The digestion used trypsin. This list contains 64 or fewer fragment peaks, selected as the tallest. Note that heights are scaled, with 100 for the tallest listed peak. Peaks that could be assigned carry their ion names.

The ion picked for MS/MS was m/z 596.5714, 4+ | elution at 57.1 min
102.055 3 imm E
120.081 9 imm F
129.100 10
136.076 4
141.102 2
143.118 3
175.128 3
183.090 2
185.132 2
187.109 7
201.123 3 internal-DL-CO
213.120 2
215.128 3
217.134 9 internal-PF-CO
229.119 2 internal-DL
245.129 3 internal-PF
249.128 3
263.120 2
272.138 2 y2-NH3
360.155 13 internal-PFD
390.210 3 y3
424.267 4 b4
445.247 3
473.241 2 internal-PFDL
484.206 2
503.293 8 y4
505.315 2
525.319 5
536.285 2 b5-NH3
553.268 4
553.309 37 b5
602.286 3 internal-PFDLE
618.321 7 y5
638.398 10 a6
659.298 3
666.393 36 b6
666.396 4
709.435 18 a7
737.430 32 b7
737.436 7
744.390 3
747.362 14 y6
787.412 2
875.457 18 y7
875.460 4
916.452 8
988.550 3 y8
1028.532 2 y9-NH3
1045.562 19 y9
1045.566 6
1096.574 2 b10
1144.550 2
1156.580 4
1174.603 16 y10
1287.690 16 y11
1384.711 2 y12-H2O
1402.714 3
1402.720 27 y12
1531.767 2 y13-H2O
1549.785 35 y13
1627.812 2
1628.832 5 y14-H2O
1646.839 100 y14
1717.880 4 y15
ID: RPGLELAPFDLEGIKEDLTNR
How sure: 0.99
Molecular formula: C105H171N29O34; Theoretical neutral mass: 2382.2543 Da; Explained intensity: 81%